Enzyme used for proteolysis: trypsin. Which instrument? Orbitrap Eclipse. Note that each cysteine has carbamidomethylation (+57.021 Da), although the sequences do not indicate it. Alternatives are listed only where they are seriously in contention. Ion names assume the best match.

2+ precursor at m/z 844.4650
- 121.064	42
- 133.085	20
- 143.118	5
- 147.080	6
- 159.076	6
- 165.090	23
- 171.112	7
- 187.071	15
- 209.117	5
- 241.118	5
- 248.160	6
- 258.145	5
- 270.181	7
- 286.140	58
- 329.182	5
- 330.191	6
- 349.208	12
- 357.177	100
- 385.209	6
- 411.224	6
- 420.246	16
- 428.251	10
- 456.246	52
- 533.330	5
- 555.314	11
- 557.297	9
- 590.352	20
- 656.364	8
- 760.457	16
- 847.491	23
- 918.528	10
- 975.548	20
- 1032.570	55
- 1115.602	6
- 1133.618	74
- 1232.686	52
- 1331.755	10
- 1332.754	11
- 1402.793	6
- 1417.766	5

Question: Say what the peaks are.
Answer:
- 248.160: y2 +TK
- 349.208: y3 +T
- 420.246: y4 +A
- 533.330: y5 +L
- 590.352: y6 +G
- 760.457: y8 +GL
- 847.491: y9 +S
- 918.528: y10 +A
- 975.548: y11 +G
- 1032.570: y12 +G
- 1133.618: y13 +T
- 1232.686: y14 +V
- 1331.755: y15 +V
- 1402.793: y16 +A
- 187.071: b2 +DA
- 286.140: b3 +V
- 357.177: b4 +A
- 456.246: b5 +V
- 555.314: b6 +V
- 656.364: b7 +T
- 1115.602: y13-H2O
- 159.076: a2
- 258.145: a3
- 329.182: a4
- 428.251: a5
- 143.118: int. AV-CO
- 171.112: int. AV
- 270.181: int. VAV
- 1332.754: y15 M+1

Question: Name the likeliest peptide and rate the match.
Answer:
- DAVAVVTGGASGLGLATTK, confident, 99%

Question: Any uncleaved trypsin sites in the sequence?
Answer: No, none.